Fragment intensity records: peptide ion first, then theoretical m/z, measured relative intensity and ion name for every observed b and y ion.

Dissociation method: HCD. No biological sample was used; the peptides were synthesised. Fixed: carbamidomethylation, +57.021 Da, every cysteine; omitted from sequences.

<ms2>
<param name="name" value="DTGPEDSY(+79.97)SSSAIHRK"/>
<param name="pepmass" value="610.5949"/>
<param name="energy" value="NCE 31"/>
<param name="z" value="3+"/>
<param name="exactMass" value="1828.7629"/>
<mz>147.113 217.082 220.640 277.182 303.214 312.701 356.217 399.733 440.273 443.249 553.357 564.763 608.280 624.394 665.793 711.426 730.314 778.841 807.351 885.490 1128.520 1215.552 1330.579</mz>
<intensity>3.0 22.0 1.0 3.0 9.0 4.0 6.0 2.0 19.0 3.0 11.0 9.0 35.0 8.0 71.0 6.0 38.0 57.0 100.0 9.0 3.0 5.0 1.0</intensity>
<assignment>"y1" "b2" "y3²⁺" "y4²⁺" "y2" "y5²⁺" "y6²⁺" "y7²⁺" "y3" "y8²⁺" "y4" "y9²⁺" "y10²⁺" "y5" "y11²⁺" "y6" "y12²⁺" "y13²⁺" "y14²⁺" "y8" "y9" "y10" "y11"</assignment>
</ms2>

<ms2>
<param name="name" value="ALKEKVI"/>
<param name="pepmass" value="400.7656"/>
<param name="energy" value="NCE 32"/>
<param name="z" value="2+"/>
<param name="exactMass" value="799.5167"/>
<mz>132.102 185.128 231.170 308.705 313.223 335.218 359.265 365.247 442.266 488.308 570.361 616.403 669.429 729.487</mz>
<intensity>97.0 26.0 16.0 29.0 13.0 16.0 29.0 29.0 35.0 27.0 20.0 100.0 20.0 6.0</intensity>
<assignment>"y1" "b2" "y2" "y5²⁺" "b3" "b6²⁺" "y3" "y6²⁺" "b4" "y4" "b5" "y5" "b6" "y6"</assignment>
</ms2>

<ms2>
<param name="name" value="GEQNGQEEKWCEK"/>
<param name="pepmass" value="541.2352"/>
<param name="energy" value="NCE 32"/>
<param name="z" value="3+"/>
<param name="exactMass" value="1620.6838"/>
<mz>147.113 187.071 276.155 315.130 375.684 429.173 436.186 440.205 504.726 568.756 597.266 622.265 654.288 718.317 750.360 879.403 1008.445 1193.526</mz>
<intensity>32.6 79.6 16.3 14.3 10.2 4.1 40.8 8.2 8.2 10.2 83.7 55.1 100.0 51.0 22.4 32.6 24.5 10.2</intensity>
<assignment>"y1" "b2" "y2" "b3" "y5²⁺" "b4" "y3" "y6²⁺" "y7²⁺" "y8²⁺" "y9²⁺" "y4" "y10²⁺" "y11²⁺" "y5" "y6" "y7" "y9"</assignment>
</ms2>

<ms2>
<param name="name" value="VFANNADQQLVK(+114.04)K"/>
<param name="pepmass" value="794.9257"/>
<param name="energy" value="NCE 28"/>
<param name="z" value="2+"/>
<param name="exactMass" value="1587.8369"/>
<mz>147.113 247.144 318.181 389.251 432.224 488.319 546.267 579.317 601.403 617.304 636.339 671.857 729.462 732.331 745.392 857.520 860.390 972.547 1043.584 1101.532 1157.627 1200.601 1271.670 1342.707 1442.739</mz>
<intensity>36.0 77.0 26.0 100.0 17.0 47.0 10.0 11.0 33.0 10.0 30.0 70.0 16.0 15.0 41.0 26.0 5.0 88.0 64.0 18.0 50.0 9.0 39.0 61.0 8.0</intensity>
<assignment>"y1" "b2" "b3" "y2" "b4" "y3" "b5" "y9²⁺" "y4" "b6" "y10²⁺" "y11²⁺" "y5" "b7" "y12²⁺" "y6" "b8" "y7" "y8" "b10" "y9" "b11" "y10" "y11" "b12"</assignment>
</ms2>

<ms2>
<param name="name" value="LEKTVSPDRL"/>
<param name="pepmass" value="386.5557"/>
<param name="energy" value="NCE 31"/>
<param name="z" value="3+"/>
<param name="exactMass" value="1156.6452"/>
<mz>132.102 243.134 250.645 288.203 294.161 329.692 371.229 378.219 403.230 458.267 472.277 500.283 513.783 522.788 587.315 658.377 686.383 787.431</mz>
<intensity>20.0 9.0 36.0 20.0 4.0 1.0 5.0 4.0 19.0 9.0 7.0 100.0 5.0 3.0 37.0 1.0 12.0 23.0</intensity>
<assignment>"y1" "b2" "y4²⁺" "y2" "y5²⁺" "b6²⁺" "b3" "b7²⁺" "y3" "y8²⁺" "b4" "y4" "b9²⁺" "y9²⁺" "y5" "b6" "y6" "y7"</assignment>
</ms2>

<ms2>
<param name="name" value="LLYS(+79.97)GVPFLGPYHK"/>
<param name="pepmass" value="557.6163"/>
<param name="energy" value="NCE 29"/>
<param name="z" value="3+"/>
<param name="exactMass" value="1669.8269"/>
<mz>147.113 227.175 284.172 357.700 479.761 529.295 544.288 557.237 557.806 601.309 614.259 713.327 714.393 861.462 957.448 958.515</mz>
<intensity>13.0 30.0 17.0 11.0 63.0 11.0 23.0 89.0 11.0 93.0 7.0 31.0 49.0 24.0 9.0 100.0</intensity>
<assignment>"y1" "b2" "y2" "y6²⁺" "y8²⁺" "y9²⁺" "y4" "b4" "y10²⁺" "y5" "b5" "b6" "y6" "y7" "b8" "y8"</assignment>
</ms2>